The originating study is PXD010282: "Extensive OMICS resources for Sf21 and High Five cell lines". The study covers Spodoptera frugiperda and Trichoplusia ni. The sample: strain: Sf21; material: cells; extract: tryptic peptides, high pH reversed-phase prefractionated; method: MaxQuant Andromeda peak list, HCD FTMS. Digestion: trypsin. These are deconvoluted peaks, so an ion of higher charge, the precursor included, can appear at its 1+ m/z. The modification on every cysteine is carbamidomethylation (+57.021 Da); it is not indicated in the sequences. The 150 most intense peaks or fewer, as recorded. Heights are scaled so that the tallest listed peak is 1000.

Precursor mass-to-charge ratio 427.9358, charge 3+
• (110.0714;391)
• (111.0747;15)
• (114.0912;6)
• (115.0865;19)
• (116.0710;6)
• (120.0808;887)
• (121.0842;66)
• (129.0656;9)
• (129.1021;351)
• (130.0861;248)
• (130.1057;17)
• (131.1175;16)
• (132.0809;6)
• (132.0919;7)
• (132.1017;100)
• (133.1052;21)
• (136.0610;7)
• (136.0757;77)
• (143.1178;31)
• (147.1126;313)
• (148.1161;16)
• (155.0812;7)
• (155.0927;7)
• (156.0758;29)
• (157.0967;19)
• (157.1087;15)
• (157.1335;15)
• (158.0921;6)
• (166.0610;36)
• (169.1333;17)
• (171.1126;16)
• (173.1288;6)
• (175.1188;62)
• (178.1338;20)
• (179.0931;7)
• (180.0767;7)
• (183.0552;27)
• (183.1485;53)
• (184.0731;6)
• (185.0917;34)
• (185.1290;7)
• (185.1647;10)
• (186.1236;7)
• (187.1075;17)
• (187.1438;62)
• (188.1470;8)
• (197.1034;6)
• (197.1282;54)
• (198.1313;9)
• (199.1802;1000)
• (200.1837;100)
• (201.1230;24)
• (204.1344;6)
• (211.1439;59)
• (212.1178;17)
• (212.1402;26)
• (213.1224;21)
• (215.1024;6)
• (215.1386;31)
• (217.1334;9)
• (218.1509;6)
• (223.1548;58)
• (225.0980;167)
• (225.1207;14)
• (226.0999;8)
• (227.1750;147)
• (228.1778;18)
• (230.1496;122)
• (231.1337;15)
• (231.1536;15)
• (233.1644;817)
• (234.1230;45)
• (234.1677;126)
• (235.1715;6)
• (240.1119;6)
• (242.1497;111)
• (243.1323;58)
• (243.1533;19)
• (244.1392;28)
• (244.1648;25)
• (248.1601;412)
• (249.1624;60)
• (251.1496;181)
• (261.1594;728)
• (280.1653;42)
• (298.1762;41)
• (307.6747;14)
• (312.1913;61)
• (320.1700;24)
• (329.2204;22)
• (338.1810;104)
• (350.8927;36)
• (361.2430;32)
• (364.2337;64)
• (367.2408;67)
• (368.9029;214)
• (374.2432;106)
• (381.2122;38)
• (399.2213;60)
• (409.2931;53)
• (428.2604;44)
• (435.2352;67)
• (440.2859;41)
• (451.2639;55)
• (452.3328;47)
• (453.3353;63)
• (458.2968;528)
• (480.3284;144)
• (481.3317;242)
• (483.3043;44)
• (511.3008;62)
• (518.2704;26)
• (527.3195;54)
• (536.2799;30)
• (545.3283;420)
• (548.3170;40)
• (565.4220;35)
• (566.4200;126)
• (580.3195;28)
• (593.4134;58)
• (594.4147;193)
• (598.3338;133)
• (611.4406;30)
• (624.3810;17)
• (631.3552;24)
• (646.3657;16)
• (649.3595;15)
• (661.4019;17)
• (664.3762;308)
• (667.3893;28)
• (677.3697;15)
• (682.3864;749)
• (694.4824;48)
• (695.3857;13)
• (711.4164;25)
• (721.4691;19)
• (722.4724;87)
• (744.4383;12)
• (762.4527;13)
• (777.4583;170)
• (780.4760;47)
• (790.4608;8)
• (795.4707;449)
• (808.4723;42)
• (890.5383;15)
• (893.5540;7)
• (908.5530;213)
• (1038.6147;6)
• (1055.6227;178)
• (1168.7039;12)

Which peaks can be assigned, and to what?
imm H 110.0714, imm H isotope 111.0747, y2-NH3 2+ 116.0710, imm F 120.0808, imm F isotope 121.0842, y1-H2O 129.1021, y1-NH3 130.0861, y1-H2O isotope 130.1057, y1 147.1126, y1 isotope 148.1161, internal-SP-CO 157.0967, internal-PI-CO 183.1485, internal-SP 185.0917, internal-IT-CO 187.1438, internal-IT-CO isotope 188.1470, internal-HS-CO 197.1034, internal-IT-H2O 197.1282, internal-IT-H2O isotope 198.1313, a2 199.1802, a2 isotope 200.1837, internal-PI 211.1439, internal-IT 215.1386, internal-LH-CO 223.1548, internal-HS 225.0980, internal-HS isotope 226.0999, b2 227.1750, b2 isotope 228.1778, y2-H2O 230.1496, y2-NH3 231.1337, y2-H2O isotope 231.1536, internal-IF-CO 233.1644, internal-IF-CO isotope 234.1677, internal-IF-CO 2nd isotope 235.1715, y2 248.1601, y2 isotope 249.1624, internal-LH 251.1496, internal-IF 261.1594, internal-SPI-H2O 280.1653, internal-SPI 298.1762, internal-PIT 312.1913, internal-LHS-H2O 320.1700, internal-LHS 338.1810, y3 361.2430, internal-LLH 364.2337, b3 374.2432, internal-SPIT 399.2213, internal-LHSP 435.2352, y4-H2O 440.2859, internal-LLHS 451.2639, y4 458.2968, internal-FLLH 511.3008, y5-H2O 527.3195, y5 545.3283, y6-H2O 664.3762, y6 682.3864, y7-H2O 777.4583, y7 795.4707, y8-H2O 890.5383, y8 908.5530, y9 1055.6227, y10 1168.7039

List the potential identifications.
IIFLLHSPITK
Posterior probability: 0.99

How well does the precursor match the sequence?
Computed m/z 427.9358, giving -0.1 ppm error.

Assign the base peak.
The identity of the m/z 199.1802 peak is a2: the first 2 residues (II), charge 1+, minus CO.

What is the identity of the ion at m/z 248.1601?
It is y2 at m/z 248.1601: the last 2 residues (TK), charge 1+.